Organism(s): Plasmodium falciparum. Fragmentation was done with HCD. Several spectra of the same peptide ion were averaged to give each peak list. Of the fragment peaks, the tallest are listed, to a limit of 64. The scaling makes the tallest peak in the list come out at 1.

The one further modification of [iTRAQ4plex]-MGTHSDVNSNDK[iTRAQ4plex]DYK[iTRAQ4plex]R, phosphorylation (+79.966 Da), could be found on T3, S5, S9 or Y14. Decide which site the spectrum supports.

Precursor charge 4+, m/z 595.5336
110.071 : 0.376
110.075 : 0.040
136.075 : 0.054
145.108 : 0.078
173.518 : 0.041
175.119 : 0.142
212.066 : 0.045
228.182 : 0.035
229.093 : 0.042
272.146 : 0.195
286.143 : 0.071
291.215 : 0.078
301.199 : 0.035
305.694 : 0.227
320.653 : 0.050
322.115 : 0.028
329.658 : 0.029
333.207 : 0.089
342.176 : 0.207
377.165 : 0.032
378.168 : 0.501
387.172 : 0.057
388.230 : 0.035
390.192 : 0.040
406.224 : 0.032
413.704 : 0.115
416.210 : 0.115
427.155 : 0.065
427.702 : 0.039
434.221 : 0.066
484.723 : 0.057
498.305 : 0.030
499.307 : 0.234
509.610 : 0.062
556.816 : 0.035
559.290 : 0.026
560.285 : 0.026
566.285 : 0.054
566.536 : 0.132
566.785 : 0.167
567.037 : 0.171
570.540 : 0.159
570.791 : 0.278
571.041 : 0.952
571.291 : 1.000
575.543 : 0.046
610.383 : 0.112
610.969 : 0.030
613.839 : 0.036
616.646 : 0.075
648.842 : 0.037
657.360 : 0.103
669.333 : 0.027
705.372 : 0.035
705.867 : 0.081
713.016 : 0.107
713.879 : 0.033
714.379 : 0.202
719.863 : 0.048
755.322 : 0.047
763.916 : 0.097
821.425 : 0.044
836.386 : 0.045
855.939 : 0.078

Site: S5. Peptide: [iTRAQ4plex]-MGTHS[Phospho]DVNSNDK[iTRAQ4plex]DYK[iTRAQ4plex]R. The fragment evidence, b4²⁺ at 286.143 and b3 at 434.221, agrees with S5 but not with T3. The signal assigned to y8²⁺ at 657.360, y9²⁺ at 714.379 and y10²⁺ at 763.916 is compatible with S5 and not with S9. For y3²⁺ at 305.694, y5²⁺ at 499.307 and y9²⁺ at 714.379, S5 gives a match and placement on Y14 gives none.

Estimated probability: 0.98
Peaks accounted for: {"571.291": "parent-H3PO4⁴⁺+i", "571.041": "parent-H3PO4⁴⁺", "378.168": "b6-H3PO4²⁺", "110.071": "imm. H", "499.307": "y5²⁺", "305.694": "y3²⁺", "714.379": "y9²⁺", "175.119": "y1", "416.210": "b3-H2O", "610.383": "y3", "657.360": "y8²⁺", "763.916": "y10²⁺", "333.207": "y5³⁺", "705.867": "y9-NH3²⁺", "855.939": "y12-H3PO4²⁺", "145.108": "intact tag", "286.143": "b4²⁺", "434.221": "b3", "427.155": "b6²⁺", "509.610": "y10³⁺", "484.723": "b8-H3PO4²⁺", "136.075": "imm. Y", "320.653": "b5-H3PO4²⁺", "755.322": "b6-H3PO4", "836.386": "b13-H3PO4²⁺", "821.425": "y11²⁺", "427.702": "b7-H3PO4²⁺", "648.842": "y8-NH3²⁺", "613.839": "y7²⁺", "388.230": "int DK[iTRAQ4plex]", "705.372": "y9-H2O²⁺", "556.816": "y6²⁺", "406.224": "a3"}